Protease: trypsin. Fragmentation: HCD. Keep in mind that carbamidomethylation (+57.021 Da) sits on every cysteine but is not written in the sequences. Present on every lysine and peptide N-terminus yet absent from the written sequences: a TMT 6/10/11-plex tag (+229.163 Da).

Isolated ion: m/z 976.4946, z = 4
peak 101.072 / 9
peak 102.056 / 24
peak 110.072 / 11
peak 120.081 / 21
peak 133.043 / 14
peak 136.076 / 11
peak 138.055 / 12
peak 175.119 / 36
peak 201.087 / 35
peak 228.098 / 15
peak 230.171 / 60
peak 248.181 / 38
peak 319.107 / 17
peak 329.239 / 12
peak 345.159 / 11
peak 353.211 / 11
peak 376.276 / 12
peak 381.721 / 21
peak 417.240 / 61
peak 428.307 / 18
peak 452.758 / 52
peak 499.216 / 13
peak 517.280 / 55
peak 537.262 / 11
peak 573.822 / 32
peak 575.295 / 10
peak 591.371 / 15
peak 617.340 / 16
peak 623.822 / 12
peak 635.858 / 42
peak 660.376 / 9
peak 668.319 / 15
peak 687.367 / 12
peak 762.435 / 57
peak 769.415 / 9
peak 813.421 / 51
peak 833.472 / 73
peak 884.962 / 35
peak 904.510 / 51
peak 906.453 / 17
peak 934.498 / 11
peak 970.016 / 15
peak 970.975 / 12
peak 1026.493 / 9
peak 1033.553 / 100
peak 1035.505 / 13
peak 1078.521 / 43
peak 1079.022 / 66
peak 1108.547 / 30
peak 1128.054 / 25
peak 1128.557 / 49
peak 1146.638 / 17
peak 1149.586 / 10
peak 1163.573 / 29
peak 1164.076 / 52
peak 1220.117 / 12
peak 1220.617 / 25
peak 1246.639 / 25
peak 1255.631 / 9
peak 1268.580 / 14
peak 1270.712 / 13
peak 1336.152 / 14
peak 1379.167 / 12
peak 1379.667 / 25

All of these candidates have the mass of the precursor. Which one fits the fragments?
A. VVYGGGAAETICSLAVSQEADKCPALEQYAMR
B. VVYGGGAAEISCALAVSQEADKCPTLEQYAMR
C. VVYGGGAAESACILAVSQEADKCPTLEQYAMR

B
A count of matched b and y ions gives 10 for A, 21 for B and 18 for C.

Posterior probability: 99%
Labelled peaks:
175.119 → y1
668.319 → y5
1108.547 → y9
1268.580 → y10
813.421 → y11++
906.453 → y13++
970.975 → y14++
1078.521 → y16++
1128.054 → y17++
1163.573 → y18++
1220.117 → y19++
1255.631 → y20++
1379.167 → y22++
329.239 → b1
428.307 → b2
591.371 → b3
762.435 → b6
833.472 → b7
904.510 → b8
1033.553 → b9
1146.638 → b10
1026.493 → y15-NH3++
1246.639 → y20-H2O++
201.087 → int(AE)
319.107 → int(SCA)
345.159 → int(CAL)
101.072 → imm. Q
102.056 → imm. E
133.043 → imm. C(cam)
136.076 → imm. Y
230.171 → whole tag
1079.022 → y16++ M+1
1128.557 → y17++ M+1
1164.076 → y18++ M+1
1220.617 → y19++ M+1
1379.667 → y22++ M+1